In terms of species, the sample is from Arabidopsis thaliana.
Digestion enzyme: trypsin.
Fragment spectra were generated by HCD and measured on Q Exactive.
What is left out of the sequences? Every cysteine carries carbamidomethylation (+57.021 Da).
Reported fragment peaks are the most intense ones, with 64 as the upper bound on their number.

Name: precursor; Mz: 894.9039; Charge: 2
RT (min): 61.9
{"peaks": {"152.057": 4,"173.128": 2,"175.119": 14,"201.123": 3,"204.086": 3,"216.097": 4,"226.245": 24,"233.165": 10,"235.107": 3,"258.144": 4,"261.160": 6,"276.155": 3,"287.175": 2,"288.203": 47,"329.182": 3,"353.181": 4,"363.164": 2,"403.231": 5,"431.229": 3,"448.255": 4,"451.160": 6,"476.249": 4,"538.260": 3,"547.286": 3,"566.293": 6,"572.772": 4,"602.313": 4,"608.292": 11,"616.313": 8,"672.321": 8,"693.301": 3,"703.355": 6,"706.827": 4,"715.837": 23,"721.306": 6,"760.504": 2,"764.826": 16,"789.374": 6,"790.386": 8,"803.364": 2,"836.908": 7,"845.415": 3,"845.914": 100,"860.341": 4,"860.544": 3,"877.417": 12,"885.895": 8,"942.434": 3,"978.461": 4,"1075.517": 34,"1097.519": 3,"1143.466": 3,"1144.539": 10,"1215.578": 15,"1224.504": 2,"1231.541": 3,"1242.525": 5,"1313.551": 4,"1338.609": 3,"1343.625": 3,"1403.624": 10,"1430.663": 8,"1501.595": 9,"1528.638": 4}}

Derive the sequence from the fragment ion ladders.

The precursor ion (m/z 894.9039, charge 2+) has a neutral mass of 1787.793 Da.

In the y series, reading runs from the C-terminus and begins at water plus a proton (19.018):
y1 175.119: +156.101 = R
y2 288.203: +113.084 = L/I
y3 403.231: +115.028 = D
y4 566.293: +163.062 = Y
y5 703.355: +137.062 = H
y6 790.386: +87.031 = S
y7 877.417: +87.031 = S
y8 978.461: +101.044 = T
y9 1075.517: +97.056 = P
y10 1242.525: +167.008 = S(+79.97)
y11 1313.551: +71.026 = A
y(n) 1528.638: +215.087 = maybe N + T, or Q + S; order not shown
MH+ minus the last y ion: 260.16 = maybe F + L/I; order not shown

Here is the b series, read from the N-terminus and starting from a proton (1.007):
b2 261.160: +260.153 = maybe F + L/I; order not shown
b(n) 476.249: +215.089 = maybe N + T, or Q + S; order not shown
b(n) 547.286: +71.037 = A
b(n) 1501.595: +954.309 = a gap of unknown composition
How far from the last b ion to MH+ minus water? 269.19 = maybe L/I + R; order not shown

Result: [260.153 Da][215.089 Da]AS(+79.97)PTSSHYDLR, incomplete where a mass is shown. Leu and Ile weigh the same, so both are written L.

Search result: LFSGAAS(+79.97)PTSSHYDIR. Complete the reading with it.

260.153: LF, 260.152 by calculation
215.089: SGA, 215.091 by calculation
Calculated mass 1787.788 Da; observed 1787.793 Da.

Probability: 99%
Peak labels: 175.119 (y1+), 288.203 (y2+), 403.231 (y3+), 566.293 (y4+), 703.355 (y5+), 790.386 (y6+), 877.417 (y7+), 978.461 (y8+), 1075.517 (y9+), 538.260 (y9++), 1242.525 (y10+), 1313.551 (y11+), 721.306 (y13++), 1528.638 (y14+), 764.826 (y14++), 261.160 (b2+), 476.249 (b5+), 547.286 (b6+), 1501.595 (b14+), 1144.539 (y10-H3PO4+), 1224.504 (y10-H2O+), 572.772 (y10-H3PO4++), 1215.578 (y11-H3PO4+), 608.292 (y11-H3PO4++), 1343.625 (y13-H3PO4+), 672.321 (y13-H3PO4++), 1430.663 (y14-H3PO4+), 715.837 (y14-H3PO4++), 789.374 (y15-H3PO4++), 616.313 (b7-H3PO4+), 1403.624 (b14-H3PO4+), 233.165 (a2+), 448.255 (a5+), 845.914 (precursor-H3PO4++), 885.895 (precursor-H2O++), 216.097 (int SGA), 235.107 (int FS), 363.164 (int FSGA)